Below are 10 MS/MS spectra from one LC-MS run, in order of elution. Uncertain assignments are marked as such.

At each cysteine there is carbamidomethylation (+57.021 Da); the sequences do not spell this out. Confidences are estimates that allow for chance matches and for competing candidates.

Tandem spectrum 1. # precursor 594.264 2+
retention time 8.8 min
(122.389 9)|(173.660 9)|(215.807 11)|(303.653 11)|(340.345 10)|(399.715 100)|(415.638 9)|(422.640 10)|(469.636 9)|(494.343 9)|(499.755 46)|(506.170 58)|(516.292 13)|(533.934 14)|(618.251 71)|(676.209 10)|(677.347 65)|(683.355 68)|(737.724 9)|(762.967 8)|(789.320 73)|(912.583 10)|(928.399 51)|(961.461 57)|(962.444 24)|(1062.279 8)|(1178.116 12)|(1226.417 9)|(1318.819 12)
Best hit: RNQGNLY[Phospho]DK (high)
Calculated monoisotopic mass: 1186.5132 Da
Measured neutral mass: 1186.513 Da
Stretches of unproven order: R1-Q3, G4-N5, Y7-K9
Ion assignments: y4 (618.251); y6 (789.320); b6 (683.355)

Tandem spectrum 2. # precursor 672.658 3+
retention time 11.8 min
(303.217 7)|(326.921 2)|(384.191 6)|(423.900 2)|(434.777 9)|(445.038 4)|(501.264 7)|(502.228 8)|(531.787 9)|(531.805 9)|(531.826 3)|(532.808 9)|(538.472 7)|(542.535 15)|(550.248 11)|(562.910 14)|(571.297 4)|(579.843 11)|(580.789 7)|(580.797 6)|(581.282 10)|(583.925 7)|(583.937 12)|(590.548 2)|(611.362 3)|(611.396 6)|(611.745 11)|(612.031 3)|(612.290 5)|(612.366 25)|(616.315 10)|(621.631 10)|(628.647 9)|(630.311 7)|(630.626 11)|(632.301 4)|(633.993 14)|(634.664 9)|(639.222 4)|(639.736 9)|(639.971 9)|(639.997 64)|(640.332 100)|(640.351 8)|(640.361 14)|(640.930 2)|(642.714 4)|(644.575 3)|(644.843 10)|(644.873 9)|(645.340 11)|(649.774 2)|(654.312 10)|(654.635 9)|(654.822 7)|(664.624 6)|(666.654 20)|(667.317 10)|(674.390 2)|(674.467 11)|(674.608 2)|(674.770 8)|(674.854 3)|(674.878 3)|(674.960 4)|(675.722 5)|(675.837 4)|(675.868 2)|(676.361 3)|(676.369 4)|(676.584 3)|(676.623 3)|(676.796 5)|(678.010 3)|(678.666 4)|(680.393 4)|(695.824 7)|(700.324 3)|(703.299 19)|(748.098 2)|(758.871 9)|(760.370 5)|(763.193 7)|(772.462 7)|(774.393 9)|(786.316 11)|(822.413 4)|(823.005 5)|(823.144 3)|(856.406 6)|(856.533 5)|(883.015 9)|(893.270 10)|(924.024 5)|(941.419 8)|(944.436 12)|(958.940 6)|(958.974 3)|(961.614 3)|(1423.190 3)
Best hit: VGDTEKPEPERS[Phospho]PPNRK (high)
Calculated monoisotopic mass: 2014.9473 Da
Measured neutral mass: 2014.952 Da
Stretches of unproven order: G2-T4, E5-K6, P7-E8, P9-S12, P13-N15, R16-K17
Ion assignments: y2 (303.217); y5 (611.362); y9++ (580.789); y13++ (822.413); y16++ (958.940); b6 (630.311); b8 (856.406); b12++ (703.299); y6-H3PO4 (680.393); y9-H3PO4++ (531.787); y11-H3PO4++ (644.843); b6-H2O (612.290); b12-H3PO4++ (654.312); precursor-H3PO4+++ (639.997); precursor-H2O+++ (666.654); precursor-H3PO4+++ iso1 (640.332); y11-H3PO4++ iso1 (645.340)

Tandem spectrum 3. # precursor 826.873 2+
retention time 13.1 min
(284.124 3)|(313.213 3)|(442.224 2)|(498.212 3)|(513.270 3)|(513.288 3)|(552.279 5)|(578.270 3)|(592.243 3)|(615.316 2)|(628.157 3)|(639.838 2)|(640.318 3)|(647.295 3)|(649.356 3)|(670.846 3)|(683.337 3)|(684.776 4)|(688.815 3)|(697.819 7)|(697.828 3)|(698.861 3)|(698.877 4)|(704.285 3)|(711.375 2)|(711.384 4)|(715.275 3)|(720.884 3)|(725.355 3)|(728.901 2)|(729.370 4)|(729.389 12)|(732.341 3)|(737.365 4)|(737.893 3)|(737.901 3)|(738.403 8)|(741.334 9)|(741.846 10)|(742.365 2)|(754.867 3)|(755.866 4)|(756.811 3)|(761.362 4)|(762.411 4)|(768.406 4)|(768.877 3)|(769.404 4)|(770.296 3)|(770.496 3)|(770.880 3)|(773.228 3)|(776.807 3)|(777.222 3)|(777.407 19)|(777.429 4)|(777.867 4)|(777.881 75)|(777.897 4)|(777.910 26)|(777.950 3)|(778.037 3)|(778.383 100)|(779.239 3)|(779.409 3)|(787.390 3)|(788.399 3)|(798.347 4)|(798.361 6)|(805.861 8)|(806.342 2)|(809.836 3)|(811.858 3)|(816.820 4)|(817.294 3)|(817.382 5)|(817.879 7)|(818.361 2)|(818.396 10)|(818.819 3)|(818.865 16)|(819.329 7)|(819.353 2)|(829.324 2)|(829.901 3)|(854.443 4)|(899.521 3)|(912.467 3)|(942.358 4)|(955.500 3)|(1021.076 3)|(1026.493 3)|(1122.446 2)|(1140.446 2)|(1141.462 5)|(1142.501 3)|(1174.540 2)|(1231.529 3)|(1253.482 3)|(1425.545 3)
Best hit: RRSPS[Phospho]PT[Phospho]PTPGPSR (low); alternatively RRS[Phospho]PSPT[Phospho]PTPGPSR (very low); alternatively RRS[Phospho]PS[Phospho]PTPTPGPSR (very low)
Measured neutral mass: 1651.731 Da
Ion assignments for the first candidate: y5 (513.270); y7 (711.375); y11 (1253.482); b2 (313.213); b7 (942.358); b9 (1140.446); y11-H3PO4++ (578.270); b9-H2O (1122.446); b12-H3PO4++ (647.295); precursor-H3PO4++ (777.881); precursor-H2O++ (817.879); precursor-NH3++ (818.361)

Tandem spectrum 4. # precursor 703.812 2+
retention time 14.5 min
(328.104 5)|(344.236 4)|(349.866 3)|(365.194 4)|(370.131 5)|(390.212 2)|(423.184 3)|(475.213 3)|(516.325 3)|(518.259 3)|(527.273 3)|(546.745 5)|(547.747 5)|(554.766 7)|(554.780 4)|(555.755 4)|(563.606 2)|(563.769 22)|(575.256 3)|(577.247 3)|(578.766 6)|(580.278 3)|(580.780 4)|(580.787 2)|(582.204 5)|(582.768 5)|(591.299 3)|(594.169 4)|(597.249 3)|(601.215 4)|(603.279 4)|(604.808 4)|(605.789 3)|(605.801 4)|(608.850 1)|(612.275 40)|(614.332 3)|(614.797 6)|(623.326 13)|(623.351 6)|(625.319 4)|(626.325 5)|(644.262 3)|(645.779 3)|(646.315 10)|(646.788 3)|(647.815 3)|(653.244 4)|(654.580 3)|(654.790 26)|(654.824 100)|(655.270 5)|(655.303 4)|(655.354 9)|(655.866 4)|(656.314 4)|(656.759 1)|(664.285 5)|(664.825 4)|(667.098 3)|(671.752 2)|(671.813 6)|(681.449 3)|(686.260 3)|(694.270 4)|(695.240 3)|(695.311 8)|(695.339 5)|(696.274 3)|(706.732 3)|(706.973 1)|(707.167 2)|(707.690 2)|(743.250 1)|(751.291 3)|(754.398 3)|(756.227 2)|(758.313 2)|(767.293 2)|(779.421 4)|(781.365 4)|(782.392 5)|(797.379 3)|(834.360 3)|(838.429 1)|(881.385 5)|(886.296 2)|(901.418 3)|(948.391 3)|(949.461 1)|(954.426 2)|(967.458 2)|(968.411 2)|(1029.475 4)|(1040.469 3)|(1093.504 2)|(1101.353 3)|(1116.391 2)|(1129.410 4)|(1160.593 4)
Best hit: LS[Phospho]PQM[Oxidation]QVHQDK (very high)
Calculated monoisotopic mass: 1405.6061 Da
Measured neutral mass: 1405.609 Da
Stretches of unproven order: L1-S2, V7-K11
Ion assignments: y5 (626.325); y7 (901.418); y8 (1029.475); y9++ (563.769); b5 (653.244); y9-H2O++ (554.766); b7-H3PO4 (782.392); precursor-H3PO4++ (654.824); precursor-CH4SO++ (671.813); int(QVH) (365.194)

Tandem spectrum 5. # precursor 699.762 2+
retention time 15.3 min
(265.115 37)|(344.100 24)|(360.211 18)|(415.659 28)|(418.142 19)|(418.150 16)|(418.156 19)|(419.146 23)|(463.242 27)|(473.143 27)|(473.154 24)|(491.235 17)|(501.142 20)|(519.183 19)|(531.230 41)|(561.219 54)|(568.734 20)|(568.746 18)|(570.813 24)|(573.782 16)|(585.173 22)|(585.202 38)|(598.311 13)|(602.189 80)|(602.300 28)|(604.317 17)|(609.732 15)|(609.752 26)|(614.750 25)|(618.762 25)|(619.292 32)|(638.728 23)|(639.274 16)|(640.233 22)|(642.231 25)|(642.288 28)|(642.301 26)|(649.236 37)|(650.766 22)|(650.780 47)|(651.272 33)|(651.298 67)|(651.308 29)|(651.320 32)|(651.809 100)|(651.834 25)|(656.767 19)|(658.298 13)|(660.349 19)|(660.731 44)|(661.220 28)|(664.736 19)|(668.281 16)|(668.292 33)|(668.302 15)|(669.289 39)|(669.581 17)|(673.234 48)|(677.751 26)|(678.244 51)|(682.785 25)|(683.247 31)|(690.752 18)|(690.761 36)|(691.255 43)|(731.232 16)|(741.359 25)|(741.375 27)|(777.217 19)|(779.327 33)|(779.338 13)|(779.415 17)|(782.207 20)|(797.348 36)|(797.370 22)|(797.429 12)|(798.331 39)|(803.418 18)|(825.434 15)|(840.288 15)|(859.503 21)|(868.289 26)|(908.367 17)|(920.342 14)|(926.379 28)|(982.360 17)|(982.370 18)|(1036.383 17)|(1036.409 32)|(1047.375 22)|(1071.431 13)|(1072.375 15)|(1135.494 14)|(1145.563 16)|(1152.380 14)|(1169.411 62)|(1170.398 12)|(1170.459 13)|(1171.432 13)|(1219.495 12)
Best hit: TQY[Phospho]EEHIY[Phospho]R (very high)
Calculated monoisotopic mass: 1397.5054 Da
Measured neutral mass: 1397.509 Da
Stretches of unproven order: Y8-R9
Ion assignments: y2 (418.150); y3 (531.230); y4 (668.292); y5 (797.348); y6 (926.379); y7 (1169.411); y7++ (585.202); y8++ (649.236); b3 (473.143); b4 (602.189); b5 (731.232); b6 (868.289); y4-NH3 (651.272); y5-H2O (779.327); y6-H2O (908.367); y7-NH3 (1152.380); y8-H2O++ (640.233); precursor-H3PO4++ (650.766); precursor-H2O++ (690.752); precursor-NH3++ (691.255); int(QY[Phospho]E) (501.142)

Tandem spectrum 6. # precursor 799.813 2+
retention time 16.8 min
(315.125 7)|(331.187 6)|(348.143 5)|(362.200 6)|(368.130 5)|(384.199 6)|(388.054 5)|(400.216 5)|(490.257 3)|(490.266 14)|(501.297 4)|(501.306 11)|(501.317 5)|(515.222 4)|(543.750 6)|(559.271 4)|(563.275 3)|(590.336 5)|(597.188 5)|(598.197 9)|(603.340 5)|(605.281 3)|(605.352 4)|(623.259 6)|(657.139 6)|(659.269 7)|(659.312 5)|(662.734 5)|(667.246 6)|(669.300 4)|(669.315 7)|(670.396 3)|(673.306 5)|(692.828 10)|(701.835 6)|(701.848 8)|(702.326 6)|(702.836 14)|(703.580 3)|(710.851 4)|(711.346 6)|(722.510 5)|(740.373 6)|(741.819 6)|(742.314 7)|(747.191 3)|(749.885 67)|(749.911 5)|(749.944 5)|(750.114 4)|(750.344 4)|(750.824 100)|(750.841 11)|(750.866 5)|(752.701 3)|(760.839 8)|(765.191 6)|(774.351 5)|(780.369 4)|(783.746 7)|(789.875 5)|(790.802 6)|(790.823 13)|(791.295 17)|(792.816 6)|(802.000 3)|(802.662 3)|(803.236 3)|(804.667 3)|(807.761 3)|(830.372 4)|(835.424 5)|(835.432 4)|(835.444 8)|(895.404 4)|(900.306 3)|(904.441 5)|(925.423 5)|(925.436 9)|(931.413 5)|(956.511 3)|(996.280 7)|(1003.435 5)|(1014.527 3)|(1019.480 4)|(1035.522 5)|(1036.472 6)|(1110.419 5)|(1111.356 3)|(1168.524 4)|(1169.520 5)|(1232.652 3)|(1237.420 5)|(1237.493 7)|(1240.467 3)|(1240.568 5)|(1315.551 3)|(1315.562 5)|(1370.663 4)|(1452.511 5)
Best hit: KGT[Phospho]DDS[Phospho]MTLQSQK (high)
Calculated monoisotopic mass: 1597.6096 Da
Measured neutral mass: 1597.611 Da
Stretches of unproven order: K1-D5, M7-T8
Ion assignments: y3 (362.200); y4 (490.266); y5 (603.340); y7 (835.432); b5 (597.188); b8 (996.280); b10 (1237.420); b11++ (662.734); b12 (1452.511); y8-H3PO4 (904.441); y9-H3PO4 (1019.480); precursor-H3PO4++ (750.824); precursor-H2O++ (790.802); precursor-NH3++ (791.295)

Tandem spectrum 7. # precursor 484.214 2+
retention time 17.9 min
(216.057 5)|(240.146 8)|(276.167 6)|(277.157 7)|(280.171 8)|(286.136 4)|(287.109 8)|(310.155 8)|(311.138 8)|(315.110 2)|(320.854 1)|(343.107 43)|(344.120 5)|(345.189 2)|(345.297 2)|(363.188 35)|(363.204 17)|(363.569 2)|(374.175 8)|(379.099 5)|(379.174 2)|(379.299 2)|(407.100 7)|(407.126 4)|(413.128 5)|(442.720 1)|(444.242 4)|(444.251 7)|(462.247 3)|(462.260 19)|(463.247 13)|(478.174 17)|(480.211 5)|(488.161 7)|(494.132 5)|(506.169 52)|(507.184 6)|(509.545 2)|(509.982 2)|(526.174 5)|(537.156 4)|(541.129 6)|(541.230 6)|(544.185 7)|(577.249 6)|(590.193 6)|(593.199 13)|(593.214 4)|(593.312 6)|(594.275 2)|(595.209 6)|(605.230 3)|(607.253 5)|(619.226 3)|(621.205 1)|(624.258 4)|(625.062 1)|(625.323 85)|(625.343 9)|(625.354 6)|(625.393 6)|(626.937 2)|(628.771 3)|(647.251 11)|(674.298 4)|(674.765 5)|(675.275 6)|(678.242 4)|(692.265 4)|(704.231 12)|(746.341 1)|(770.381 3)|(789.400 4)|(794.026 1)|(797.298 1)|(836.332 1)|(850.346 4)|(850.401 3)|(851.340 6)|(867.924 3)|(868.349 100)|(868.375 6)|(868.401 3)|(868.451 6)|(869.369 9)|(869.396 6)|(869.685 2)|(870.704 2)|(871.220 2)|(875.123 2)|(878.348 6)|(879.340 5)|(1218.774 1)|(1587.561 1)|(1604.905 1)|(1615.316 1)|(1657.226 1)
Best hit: VY[Phospho]YVSEK (very high)
Calculated monoisotopic mass: 966.4100 Da
Measured neutral mass: 966.413 Da
Stretches of unproven order: E6-K7
Ion assignments: y3 (363.188); y4 (462.260); y5 (625.323); y6 (868.349); b2 (343.107); b3 (506.169); b4 (605.230); b5 (692.265); y4-H2O (444.242); y6-H2O (850.346); b3-H2O (488.161); a2 (315.110); a3 (478.174); int(Y[Phospho]Y) (407.100); int(Y[Phospho]YVS) (593.199)

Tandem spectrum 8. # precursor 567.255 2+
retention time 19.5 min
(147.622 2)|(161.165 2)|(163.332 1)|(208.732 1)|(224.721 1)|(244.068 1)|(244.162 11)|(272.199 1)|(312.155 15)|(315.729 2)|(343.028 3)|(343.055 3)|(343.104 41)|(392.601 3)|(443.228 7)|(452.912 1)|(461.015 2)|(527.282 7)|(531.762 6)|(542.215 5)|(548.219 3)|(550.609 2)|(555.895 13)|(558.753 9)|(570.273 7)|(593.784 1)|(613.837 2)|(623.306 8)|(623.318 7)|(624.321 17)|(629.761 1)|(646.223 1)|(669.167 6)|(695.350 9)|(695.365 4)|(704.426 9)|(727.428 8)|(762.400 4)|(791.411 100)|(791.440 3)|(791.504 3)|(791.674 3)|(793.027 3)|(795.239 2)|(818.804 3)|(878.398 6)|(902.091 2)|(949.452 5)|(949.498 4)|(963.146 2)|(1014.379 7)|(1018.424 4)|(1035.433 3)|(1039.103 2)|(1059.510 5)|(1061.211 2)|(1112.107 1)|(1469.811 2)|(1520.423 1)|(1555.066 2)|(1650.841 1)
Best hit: VY[Phospho]PAPSYTR (moderate)
Measured neutral mass: 1132.495 Da
Ion assignments: y5 (623.318); y7 (791.411); b2 (343.104); precursor-NH3++ (558.753)

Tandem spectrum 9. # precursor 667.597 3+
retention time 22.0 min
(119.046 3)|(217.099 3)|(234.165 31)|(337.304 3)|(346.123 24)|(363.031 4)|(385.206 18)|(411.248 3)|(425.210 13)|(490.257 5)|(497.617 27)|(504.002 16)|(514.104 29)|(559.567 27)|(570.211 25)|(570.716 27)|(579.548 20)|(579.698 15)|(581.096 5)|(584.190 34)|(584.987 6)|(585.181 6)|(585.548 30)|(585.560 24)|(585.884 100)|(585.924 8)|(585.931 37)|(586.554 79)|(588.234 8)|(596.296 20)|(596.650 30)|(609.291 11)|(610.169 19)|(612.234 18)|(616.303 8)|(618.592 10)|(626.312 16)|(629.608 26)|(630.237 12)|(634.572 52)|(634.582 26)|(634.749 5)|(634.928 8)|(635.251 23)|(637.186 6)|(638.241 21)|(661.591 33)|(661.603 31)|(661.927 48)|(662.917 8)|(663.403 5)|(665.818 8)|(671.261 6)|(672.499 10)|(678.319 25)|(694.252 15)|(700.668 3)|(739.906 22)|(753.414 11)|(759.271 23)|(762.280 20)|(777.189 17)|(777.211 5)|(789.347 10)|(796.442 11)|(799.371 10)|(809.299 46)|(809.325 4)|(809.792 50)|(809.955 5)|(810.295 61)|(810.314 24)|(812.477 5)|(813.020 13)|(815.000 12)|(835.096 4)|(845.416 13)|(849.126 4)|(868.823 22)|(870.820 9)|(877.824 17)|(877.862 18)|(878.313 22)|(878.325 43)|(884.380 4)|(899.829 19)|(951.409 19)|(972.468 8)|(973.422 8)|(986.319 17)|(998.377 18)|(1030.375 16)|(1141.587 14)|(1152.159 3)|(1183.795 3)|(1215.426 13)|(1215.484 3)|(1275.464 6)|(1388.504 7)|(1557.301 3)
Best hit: VFHTEDDQY[Phospho]CWQHR (high)
Calculated monoisotopic mass: 1999.7673 Da
Measured neutral mass: 1999.769 Da
Stretches of unproven order: T4-E5, D6-Y9, W11-R14
Ion assignments: y4 (626.312); y9++ (694.252); y11++ (809.299); y12++ (877.824); y12+++ (585.548); y13+++ (634.572); b9 (1215.426); y4-NH3 (609.291); y7-NH3++ (570.716); y12-H2O++ (868.823); precursor-H3PO4+++ (634.928); precursor-H2O+++ (661.591); precursor-NH3+++ (661.927)

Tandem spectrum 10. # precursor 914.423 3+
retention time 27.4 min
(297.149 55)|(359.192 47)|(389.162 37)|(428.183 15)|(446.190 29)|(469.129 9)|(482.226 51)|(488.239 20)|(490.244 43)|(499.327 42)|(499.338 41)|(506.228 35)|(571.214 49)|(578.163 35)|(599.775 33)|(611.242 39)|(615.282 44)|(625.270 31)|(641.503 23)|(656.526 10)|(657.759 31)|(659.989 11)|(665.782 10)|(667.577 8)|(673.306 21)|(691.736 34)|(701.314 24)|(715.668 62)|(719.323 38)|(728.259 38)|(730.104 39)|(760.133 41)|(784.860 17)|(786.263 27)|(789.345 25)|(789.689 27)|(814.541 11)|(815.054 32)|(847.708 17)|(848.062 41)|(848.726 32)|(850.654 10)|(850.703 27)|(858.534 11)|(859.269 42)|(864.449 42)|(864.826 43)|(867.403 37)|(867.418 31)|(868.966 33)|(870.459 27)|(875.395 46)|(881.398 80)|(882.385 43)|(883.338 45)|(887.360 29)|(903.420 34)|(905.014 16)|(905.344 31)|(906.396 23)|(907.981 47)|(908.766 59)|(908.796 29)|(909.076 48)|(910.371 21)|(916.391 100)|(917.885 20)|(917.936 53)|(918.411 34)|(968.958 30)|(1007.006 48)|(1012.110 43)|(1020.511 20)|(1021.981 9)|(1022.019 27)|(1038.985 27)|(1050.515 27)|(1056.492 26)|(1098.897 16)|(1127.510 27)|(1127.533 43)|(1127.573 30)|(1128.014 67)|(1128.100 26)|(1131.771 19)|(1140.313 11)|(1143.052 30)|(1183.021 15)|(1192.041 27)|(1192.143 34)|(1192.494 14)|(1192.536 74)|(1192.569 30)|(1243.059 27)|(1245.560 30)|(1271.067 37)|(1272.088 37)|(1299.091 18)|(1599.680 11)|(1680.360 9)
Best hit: VTGTEGSSSTLVDYTSTSSTGGS[Phospho]PVRK (very low); alternatively VTGTEGSSSTLVDYTSTSS[Phospho]TGGSPVRK (very low)
Measured neutral mass: 2740.247 Da
Ion assignments for the first candidate: y4 (499.338); y17++ (917.936); y22++ (1127.510); y23++ (1192.041); y25++ (1271.067); y26+++ (881.398); b4 (359.192); b5 (488.239); b8 (719.323); y23-H3PO4++ (1143.052); y23-H2O++ (1183.021); b8-H2O (701.314); y22++ iso1 (1128.014); y23++ iso1 (1192.536)

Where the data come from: Organism: Homo sapiens. Recorded for this sample: strain: HEK293T; material: cell lysate; extract: TiO2 phosphopeptide enrichment. Digest: trypsin.